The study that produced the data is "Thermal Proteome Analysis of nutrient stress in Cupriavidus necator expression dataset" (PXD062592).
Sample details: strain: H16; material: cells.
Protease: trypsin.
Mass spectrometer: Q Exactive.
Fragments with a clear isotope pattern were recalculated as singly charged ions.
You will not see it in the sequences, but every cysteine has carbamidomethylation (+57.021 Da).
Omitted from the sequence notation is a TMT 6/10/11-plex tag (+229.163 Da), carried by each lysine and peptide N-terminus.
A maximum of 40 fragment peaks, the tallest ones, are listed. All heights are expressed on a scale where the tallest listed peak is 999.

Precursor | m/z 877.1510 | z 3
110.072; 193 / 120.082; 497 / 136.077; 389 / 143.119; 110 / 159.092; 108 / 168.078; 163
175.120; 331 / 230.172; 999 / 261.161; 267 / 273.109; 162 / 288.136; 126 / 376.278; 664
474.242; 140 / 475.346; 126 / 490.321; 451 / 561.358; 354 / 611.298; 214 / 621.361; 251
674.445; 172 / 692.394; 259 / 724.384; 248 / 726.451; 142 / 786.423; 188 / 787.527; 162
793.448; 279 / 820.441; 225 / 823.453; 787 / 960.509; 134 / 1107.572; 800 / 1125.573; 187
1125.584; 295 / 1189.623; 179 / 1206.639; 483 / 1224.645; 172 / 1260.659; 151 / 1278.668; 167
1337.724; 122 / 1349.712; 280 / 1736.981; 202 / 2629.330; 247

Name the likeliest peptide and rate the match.
EDHIVPWTAAYASTALLANK
Est. probability: 99%

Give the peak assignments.
y1: 376.278
y2: 490.321
y3: 561.358
y4: 674.445
y5: 787.527
b2: 474.242
b3: 611.298
b4: 724.384
b5: 823.453
b9: 1278.668
b10: 1349.712
b8-H2O: 1189.623
b9-H2O: 1260.659
int. WT: 288.136
imm. H: 110.072
imm. Y: 136.077
imm. W: 159.092
cleaved tag: 230.172